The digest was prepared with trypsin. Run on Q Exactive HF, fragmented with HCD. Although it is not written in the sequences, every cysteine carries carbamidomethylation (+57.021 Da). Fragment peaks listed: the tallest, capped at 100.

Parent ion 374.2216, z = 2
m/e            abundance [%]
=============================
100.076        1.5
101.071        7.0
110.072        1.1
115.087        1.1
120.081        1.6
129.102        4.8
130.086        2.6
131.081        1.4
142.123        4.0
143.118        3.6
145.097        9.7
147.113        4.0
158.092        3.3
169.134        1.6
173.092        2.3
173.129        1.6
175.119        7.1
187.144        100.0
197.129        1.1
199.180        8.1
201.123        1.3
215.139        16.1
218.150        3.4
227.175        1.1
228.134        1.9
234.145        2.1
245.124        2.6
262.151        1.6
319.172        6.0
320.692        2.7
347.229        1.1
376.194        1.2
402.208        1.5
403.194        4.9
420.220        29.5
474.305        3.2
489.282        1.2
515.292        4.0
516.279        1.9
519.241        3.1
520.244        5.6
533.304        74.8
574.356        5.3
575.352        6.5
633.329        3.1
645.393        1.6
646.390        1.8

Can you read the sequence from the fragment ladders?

Precursor record: m/z 374.2216 | charge 2+ | neutral mass 746.429 Da.

For the y series, read from the C-terminus and start from water plus a proton (19.018):
y1 175.119: +156.101 = R
y2 262.151: +87.032 = S
y3 319.172: +57.021 = G
y4 420.220: +101.048 = T
y5 533.304: +113.084 = L/I
y6 646.390: +113.086 = L/I
Final y -> MH+: 101.05 = T

We match the spectrum to TIITGSR, calculated mass 746.429 Da. Telling L from I takes more than these masses.

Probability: 99%
Peak labels: 175.119: y1, 262.151: y2, 319.172: y3, 420.220: y4, 533.304: y5, 646.390: y6, 215.139: b2, 158.092: y1-17, 245.124: y2-17, 402.208: y4-18, 403.194: y4-17, 515.292: y5-18, 516.279: y5-17, 197.129: b2-18, 187.144: a2, 199.180: int II-28, 227.175: int II